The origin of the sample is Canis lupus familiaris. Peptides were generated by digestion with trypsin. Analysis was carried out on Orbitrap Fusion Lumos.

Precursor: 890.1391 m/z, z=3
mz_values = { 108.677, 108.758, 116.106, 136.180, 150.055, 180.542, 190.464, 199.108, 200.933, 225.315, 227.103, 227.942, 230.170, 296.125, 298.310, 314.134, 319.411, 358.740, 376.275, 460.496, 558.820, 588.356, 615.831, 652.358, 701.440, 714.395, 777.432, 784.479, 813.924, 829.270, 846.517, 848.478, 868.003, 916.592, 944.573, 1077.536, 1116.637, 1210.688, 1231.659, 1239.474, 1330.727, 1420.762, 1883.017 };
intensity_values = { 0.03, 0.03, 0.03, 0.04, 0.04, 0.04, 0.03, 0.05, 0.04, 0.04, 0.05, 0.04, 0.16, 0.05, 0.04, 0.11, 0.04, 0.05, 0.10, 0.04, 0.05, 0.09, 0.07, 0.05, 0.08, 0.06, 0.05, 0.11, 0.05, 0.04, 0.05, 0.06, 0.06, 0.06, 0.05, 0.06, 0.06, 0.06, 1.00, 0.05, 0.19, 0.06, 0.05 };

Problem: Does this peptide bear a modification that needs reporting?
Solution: Yes. Present: a TMT 6/10/11-plex tag on the N-terminus, a TMT 6/10/11-plex tag on K1, oxidation on M13, oxidation on M16 and a TMT 6/10/11-plex tag on K17.

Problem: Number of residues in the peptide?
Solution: 17 residues.

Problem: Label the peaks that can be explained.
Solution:
| m/z | ion |
|---|---|
| 376.275 | y_1 |
| 652.358 | y_3 |
| 358.740 | b_2++ |
| 1116.637 | b_6 |
| 558.820 | b_6++ |
| 1231.659 | b_7 |
| 1330.727 | b_8 |
| 714.395 | b_9++ |
| 588.356 | y_3-CH4SO |
| 701.440 | y_4-CH4SO |
| 848.478 | y_5-CH4SO |
| 813.924 | b_11-NH3++ |
| 199.108 | PE-CO internal |
| 227.103 | PE internal |
| 296.125 | PES-H2O internal |
| 314.134 | PES internal |
| 230.170 | cleaved tag |

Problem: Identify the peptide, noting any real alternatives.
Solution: (+229.16)-K(+229.16)EVEGDDVPESIM(+15.99)LEM(+15.99)K(+229.16) [0.99]